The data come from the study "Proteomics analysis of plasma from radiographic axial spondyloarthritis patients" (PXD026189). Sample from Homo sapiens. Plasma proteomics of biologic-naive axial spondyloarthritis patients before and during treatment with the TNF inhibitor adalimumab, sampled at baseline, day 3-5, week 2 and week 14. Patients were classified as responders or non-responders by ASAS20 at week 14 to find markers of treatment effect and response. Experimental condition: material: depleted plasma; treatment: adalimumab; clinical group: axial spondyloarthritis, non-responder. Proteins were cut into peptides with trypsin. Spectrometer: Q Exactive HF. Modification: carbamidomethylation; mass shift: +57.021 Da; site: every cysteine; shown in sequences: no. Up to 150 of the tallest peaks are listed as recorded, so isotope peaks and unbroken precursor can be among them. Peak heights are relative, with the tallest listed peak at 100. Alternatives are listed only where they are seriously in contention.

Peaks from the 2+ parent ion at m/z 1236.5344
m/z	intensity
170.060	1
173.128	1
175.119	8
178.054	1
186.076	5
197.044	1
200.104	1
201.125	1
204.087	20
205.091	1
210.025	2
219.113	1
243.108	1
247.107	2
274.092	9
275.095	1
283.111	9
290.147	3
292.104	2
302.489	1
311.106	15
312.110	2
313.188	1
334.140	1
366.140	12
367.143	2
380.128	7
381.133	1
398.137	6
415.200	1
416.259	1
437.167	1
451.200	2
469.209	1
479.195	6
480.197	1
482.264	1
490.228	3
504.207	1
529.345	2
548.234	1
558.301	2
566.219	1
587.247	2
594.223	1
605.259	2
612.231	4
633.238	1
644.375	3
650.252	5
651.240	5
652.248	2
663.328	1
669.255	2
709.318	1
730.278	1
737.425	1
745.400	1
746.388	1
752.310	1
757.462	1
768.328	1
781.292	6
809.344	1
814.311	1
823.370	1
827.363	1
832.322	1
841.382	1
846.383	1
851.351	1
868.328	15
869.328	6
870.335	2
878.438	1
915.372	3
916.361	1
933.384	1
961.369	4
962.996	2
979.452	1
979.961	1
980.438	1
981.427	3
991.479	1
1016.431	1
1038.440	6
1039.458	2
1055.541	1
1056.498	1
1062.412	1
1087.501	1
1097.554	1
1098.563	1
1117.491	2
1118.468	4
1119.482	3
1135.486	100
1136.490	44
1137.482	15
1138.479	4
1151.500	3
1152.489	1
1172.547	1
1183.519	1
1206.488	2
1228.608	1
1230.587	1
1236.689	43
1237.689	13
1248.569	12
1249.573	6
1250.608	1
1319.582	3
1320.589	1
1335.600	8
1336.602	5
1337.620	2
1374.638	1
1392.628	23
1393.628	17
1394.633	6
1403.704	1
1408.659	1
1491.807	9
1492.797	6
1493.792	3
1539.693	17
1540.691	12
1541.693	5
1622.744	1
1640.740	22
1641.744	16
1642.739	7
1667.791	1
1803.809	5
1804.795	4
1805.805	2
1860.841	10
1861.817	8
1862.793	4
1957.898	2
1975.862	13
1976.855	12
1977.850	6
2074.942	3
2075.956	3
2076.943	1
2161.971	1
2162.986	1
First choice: M[Oxidation]YSVN[Deamidated]GYTFGSLPGLSMCAEDR (confidence 99%)
Mods: oxidation on M1 and deamidation on N5
Molecular formula: C105H158N26O37S3
Monoisotopic mass: 2471.0443 Da
Explained intensity: 68%
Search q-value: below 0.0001
Source protein: Ceruloplasmin (CP, P00450)
Order taken from the database: M1-Y2, A19-E20
Peaks accounted for: 175.119 (y1), 290.147 (y2), 490.228 (y4), 650.252 (y5), 781.292 (y6), 868.328 (y7), 981.427 (y8), 1038.440 (y9), 1135.486 (y10), 1248.569 (y11), 1335.600 (y12), 1392.628 (y13), 1539.693 (y14), 1640.740 (y15), 1803.809 (y16), 1860.841 (y17), 1975.862 (y18), 2074.942 (y19), 2161.971 (y20), 311.106 (b2), 398.137 (b3), 612.231 (b5), 669.255 (b6), 832.322 (b7), 933.384 (b8), 633.238 (y5-NH3), 1117.491 (y10-H2O), 1118.468 (y10-NH3), 1374.638 (y13-H2O), 1622.744 (y15-H2O), 247.107 (b2-CH4SO), 334.140 (b3-CH4SO), 380.128 (b3-H2O), 479.195 (b4-H2O), 548.234 (b5-CH4SO), 594.223 (b5-H2O), 605.259 (b6-CH4SO), 651.240 (b6-H2O), 814.311 (b7-H2O), 915.372 (b8-H2O), 1016.431 (b9-CH4SO), 1062.412 (b9-H2O), 1206.488 (b11-H2O), 1319.582 (b12-H2O), 283.111 (a2), 173.128 (int(SL-CO)), 201.125 (int(SL)), 437.167 (int(N[Deamidated]GYT)), 469.209 (int(GYTF)), 312.110 (b2 iso1), 381.133 (b3-H2O iso1), 480.197 (b4-H2O iso1), 652.248 (b6-H2O iso1), 869.328 (y7 iso1), 870.335 (y7 iso2), 1136.490 (y10 iso1), 1249.573 (y11 iso1), 1320.589 (b12-H2O iso1), 1336.602 (y12 iso1), 1393.628 (y13 iso1), 1394.633 (y13 iso2), 1540.691 (y14 iso1), 1541.693 (y14 iso2), 1641.744 (y15 iso1), 1642.739 (y15 iso2), 1976.855 (y18 iso1), 1977.850 (y18 iso2), 2075.956 (y19 iso1), 2076.943 (y19 iso2), 2162.986 (y20 iso1)